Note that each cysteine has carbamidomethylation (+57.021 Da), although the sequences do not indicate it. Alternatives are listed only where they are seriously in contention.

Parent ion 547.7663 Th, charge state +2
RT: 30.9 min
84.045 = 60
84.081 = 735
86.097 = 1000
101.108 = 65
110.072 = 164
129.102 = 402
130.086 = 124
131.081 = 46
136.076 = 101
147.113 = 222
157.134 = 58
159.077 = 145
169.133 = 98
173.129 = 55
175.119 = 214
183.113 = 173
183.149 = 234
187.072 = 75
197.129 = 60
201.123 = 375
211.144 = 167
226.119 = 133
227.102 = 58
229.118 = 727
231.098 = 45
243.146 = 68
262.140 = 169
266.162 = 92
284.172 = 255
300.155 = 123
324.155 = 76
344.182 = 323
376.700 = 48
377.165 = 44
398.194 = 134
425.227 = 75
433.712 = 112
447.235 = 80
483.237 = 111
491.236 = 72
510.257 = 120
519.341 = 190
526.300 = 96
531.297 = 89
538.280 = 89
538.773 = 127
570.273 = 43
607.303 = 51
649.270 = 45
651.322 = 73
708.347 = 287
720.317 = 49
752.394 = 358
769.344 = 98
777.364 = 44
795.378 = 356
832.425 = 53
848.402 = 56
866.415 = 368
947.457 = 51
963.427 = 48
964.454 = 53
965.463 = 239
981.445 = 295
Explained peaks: 147.113 = y1+ +K, 284.172 = y2+ +H, 447.235 = y3+ +Y, 651.322 = y5+ +GF, 708.347 = y6+ +G, 795.378 = y7+ +S, 398.194 = y7++, 866.415 = y8+ +A, 433.712 = y8++, 981.445 = y9+ +D, 229.118 = b2+ +LD, 300.155 = b3+ +A, 129.102 = y1-H2O+, 130.086 = y1-NH3+, 266.162 = y2-H2O+, 777.364 = y7-H2O+, 848.402 = y8-H2O+, 963.427 = y9-H2O+, 201.123 = a2+, 131.081 = internal AS-CO, 159.077 = internal AS, 187.072 = internal DA, 84.081 = imm. K-NH3, 86.097 = imm. L/I, 101.108 = imm. K, 110.072 = imm. H, 136.076 = imm. Y
Assignment: LDASGGFYHK
How sure: likely, 75%
Other candidates: none found
Measured neutral mass: 1093.518 Da

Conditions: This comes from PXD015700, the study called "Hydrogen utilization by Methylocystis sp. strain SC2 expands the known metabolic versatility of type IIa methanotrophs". organism=Methylocystis hydrogenophila. Sample details: strain: SC2; material: cells. Digestion of the proteins employed trypsin. Instrument = Q Exactive.